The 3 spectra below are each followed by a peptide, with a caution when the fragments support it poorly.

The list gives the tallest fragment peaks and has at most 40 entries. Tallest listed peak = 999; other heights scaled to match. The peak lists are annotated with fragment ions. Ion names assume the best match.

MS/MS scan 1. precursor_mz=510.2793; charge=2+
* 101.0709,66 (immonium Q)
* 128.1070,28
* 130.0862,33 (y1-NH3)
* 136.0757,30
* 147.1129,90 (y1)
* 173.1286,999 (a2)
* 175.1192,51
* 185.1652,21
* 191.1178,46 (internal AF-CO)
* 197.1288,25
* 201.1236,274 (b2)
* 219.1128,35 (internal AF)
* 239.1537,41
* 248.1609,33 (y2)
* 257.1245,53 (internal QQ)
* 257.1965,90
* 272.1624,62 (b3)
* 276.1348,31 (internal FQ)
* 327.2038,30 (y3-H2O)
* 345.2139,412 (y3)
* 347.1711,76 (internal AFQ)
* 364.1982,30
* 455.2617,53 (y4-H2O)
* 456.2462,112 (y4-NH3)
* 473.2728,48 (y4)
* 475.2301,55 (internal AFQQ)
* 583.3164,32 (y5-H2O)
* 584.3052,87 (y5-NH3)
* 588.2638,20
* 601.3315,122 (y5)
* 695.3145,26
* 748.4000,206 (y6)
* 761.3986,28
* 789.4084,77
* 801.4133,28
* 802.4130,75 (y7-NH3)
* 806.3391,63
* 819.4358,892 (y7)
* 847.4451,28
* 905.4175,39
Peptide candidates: {"TVAFQQPTK": "75%"}

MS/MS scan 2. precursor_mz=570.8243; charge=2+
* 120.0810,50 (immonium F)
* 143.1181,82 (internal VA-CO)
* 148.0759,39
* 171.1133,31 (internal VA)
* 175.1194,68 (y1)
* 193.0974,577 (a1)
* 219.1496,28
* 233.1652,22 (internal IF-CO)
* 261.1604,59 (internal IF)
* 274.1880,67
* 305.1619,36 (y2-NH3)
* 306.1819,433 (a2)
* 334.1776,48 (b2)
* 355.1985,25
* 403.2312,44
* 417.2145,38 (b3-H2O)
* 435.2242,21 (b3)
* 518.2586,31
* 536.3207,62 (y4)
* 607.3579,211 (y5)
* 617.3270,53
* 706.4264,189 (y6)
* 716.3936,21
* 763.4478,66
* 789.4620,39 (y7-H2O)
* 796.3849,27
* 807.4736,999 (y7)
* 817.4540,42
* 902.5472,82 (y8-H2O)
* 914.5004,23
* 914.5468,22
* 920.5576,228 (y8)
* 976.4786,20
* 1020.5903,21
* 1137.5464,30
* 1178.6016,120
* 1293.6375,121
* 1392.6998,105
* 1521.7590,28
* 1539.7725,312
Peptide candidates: {"(+57.02)-YLTVATIFR": "80%"}

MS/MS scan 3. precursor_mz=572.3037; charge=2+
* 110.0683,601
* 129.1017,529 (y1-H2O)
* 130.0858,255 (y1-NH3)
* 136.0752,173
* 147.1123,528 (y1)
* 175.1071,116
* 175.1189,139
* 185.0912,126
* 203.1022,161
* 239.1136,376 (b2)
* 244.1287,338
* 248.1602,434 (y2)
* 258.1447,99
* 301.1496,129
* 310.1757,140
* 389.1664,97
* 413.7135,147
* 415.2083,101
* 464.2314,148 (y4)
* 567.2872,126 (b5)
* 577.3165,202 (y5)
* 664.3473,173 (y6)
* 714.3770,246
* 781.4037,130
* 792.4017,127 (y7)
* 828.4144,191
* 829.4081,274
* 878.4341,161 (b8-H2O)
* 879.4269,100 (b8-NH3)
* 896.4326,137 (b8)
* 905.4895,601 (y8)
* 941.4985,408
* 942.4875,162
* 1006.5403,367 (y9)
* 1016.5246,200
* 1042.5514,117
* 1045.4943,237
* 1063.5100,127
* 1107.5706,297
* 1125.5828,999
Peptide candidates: {"HTLQSLSETK": "75%"}

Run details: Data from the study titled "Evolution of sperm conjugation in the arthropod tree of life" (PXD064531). Digestion was done with trypsin. Which instrument? Orbitrap Fusion Lumos.